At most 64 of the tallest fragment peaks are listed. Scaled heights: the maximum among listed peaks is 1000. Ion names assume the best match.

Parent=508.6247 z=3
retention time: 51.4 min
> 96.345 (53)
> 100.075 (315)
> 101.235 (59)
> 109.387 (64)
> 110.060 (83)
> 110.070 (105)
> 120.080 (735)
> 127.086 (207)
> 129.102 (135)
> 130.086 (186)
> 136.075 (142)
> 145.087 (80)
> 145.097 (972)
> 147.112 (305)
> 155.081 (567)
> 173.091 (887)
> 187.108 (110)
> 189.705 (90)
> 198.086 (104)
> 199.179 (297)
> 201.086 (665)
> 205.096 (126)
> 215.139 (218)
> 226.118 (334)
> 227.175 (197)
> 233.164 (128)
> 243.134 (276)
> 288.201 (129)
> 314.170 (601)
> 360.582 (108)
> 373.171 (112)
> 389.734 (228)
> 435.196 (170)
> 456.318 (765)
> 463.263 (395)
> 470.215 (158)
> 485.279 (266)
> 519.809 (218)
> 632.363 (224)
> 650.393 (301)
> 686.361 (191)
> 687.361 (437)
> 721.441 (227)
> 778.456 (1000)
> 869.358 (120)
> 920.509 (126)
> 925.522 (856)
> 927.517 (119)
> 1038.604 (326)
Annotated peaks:
y1 +K 147.112
y4 +PVI 456.318
y6 +GH 650.393
y7 +A 721.441
y8 +G 778.456
y8^2+ 389.734
y9 +F 925.522
y9^2+ 463.263
y10 +L 1038.604
y10^2+ 519.809
b2 +AT 173.091
b4 +AE 373.171
y1-H2O 129.102
y1-NH3 130.086
y12-NH3^2+ 632.363
b2-H2O 155.081
b3-H2O 226.118
a2 145.097
internal-LL-CO 199.179
internal-AE 201.086
internal-FG 205.096
internal-EL-CO 215.139
internal-LL 227.175
internal-EL 243.134
internal-AEL 314.170
immonium H 110.070
immonium F 120.080
Peptide candidates: {"ATAELLFGAGHPVIK": 0.99}
Modifications: none; Elemental formula: C71H114N18O19; Calculated mass: 1522.8508 Da; Precursor error: +1.0 ppm; Matched intensity: 78%; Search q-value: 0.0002; Order not shown by the fragments: A1-T2, A3-E4, G10-H11, P12-I14

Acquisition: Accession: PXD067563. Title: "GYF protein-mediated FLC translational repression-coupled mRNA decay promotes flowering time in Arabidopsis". Species of origin: Arabidopsis thaliana. Sample details: material: seedlings; time: 1 week old; genotype: gyf-1 complemented with pGYF1-GYF1-GFP; treatment: GFP-Trap pull-down; extract: GFP-Trap immunoprecipitate, on-bead digest. The peptides come from proteins digested with trypsin. MS instrument: Orbitrap Eclipse | fragmentation: HCD.